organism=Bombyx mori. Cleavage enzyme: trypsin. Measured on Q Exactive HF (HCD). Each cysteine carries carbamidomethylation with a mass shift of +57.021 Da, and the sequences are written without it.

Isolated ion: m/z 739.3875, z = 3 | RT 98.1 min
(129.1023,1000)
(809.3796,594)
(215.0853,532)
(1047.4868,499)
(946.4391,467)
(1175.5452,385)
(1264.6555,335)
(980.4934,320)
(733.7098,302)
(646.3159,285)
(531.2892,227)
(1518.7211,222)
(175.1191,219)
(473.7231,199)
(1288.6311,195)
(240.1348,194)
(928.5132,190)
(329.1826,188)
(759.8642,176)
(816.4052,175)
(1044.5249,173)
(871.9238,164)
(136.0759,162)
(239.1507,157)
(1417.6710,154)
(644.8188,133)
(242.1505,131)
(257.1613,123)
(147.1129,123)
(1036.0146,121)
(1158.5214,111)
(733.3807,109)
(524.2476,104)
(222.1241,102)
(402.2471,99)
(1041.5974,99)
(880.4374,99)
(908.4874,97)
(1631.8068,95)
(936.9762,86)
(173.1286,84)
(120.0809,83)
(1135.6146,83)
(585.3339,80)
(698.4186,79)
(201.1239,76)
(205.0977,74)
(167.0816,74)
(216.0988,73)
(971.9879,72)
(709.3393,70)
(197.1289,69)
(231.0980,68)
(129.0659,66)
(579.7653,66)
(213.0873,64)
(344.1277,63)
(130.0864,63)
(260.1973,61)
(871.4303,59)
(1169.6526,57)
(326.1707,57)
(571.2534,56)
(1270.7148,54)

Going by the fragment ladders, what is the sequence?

The uncharged mass of the precursor at m/z 739.3875 (3+) is 2215.141 Da.

Stepping through the y ions from the C-terminus, beginning from water plus a proton (19.018):
y1 175.1191: +156.1013 = R
y3 402.2471: +227.1280 = possibly A + R, or L/I + N, or Q + V (order not shown)
y4 531.2892: +129.0421 = E
y5 646.3159: +115.0267 = D
y6 809.3796: +163.0637 = Y
y7 946.4391: +137.0595 = H
y8 1047.4868: +101.0477 = T
y9 1175.5452: +128.0584 = Q
y10 1288.6311: +113.0859 = L/I
y11 1417.6710: +129.0399 = E
y12 1518.7211: +101.0501 = T
y13 1631.8068: +113.0857 = L/I
Going from the last y ion to the whole peptide (MH+): 584.34 = unidentified residues

b series | from N-terminus | start H+ (1.007):
b2 257.1613: +256.1540 = possibly K + Q (order not shown)
b ion 585.3339: +328.1726 = unidentified residues
b ion 698.4186: +113.0847 = L/I
b ion 928.5132: +230.0946 = possibly E + T, or M + V (order not shown)
b ion 1041.5974: +113.0842 = L/I
b ion 1169.6526: +128.0552 = Q

Result: {256.1540}{328.1726}LTELQTHYDE{227.1280}R, incomplete where a mass is shown. Leu and Ile weigh the same, so both are written L.

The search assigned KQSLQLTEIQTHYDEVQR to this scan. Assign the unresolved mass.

Gap 256.1540 -> KQ (256.154)
Gap 328.1726 -> SLQ (328.175)
Gap 227.1280 -> VQ (227.127)
The peptide's calculated mass is 2215.123 Da.

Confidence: 99%
Peak labels:
b2-H2O^2: 120.0809
immonium Y: 136.0759
SL-CO internal: 173.1286
y1: 175.1191
SL internal: 201.1239
TE-H2O internal: 213.0873
QS internal: 216.0988
TE internal: 231.0980
b2-H2O: 239.1507
b2-NH3: 240.1348
LQ internal: 242.1505
b2: 257.1613
QSL internal: 329.1826
y3: 402.2471
y7^2: 473.7231
y8^2: 524.2476
y4: 531.2892
y9-NH3^2: 579.7653
b5: 585.3339
y10^2: 644.8188
y5: 646.3159
b6: 698.4186
y11^2: 709.3393
prec-H2O^3: 733.3807
prec-NH3^3: 733.7098
y12^2: 759.8642
y6: 809.3796
y13^2: 816.4052
y14-H2O^2: 871.4303
y14-NH3^2: 871.9238
y14^2: 880.4374
b8: 928.5132
y15^2: 936.9762
y7: 946.4391
y16-NH3^2: 971.9879
y16^2: 980.4934
y17-NH3^2: 1036.0146
b9: 1041.5974
y17^2: 1044.5249
y8: 1047.4868
y9-NH3: 1158.5214
b10: 1169.6526
y9: 1175.5452
y10: 1288.6311
y11: 1417.6710
y12: 1518.7211
y13: 1631.8068